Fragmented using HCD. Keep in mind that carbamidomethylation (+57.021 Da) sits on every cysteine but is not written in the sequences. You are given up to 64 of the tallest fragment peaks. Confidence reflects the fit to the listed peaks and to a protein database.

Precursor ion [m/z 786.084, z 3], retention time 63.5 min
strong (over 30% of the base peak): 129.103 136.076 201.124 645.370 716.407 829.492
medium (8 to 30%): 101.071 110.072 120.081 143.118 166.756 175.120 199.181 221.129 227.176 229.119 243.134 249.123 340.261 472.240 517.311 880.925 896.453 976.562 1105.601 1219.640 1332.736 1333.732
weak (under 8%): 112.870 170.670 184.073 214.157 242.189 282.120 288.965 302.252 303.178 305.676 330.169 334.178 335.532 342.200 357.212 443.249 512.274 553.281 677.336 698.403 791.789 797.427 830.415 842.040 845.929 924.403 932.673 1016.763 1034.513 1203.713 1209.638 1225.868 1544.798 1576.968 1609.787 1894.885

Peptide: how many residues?
20 residues long.

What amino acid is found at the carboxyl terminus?
Arginine (R).

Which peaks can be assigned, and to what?
- 175.120: y1
- 303.178: y2
- 517.311: y4
- 645.370: y5
- 716.407: y6
- 829.492: y7
- 976.562: y8
- 1105.601: y9
- 1219.640: y10
- 1332.736: y11
- 229.119: b2
- 357.212: b3
- 472.240: b4
- 896.453: b8
- 698.403: y6-H2O
- 201.124: a2
- 242.189: internal LK
- 101.071: immonium Q
- 110.072: immonium H
- 120.081: immonium F
- 1333.732: y11 M+1

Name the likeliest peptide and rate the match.
1. DLKDLSSHQLNEFLAQTLQR	99%

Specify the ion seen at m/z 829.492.
The peak at m/z 829.492 is y7: the last 7 residues (LAQTLQR), charge 1+.

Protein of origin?
Leukotriene A-4 hydrolase (LTA4H, P09960), residues 491 to 510.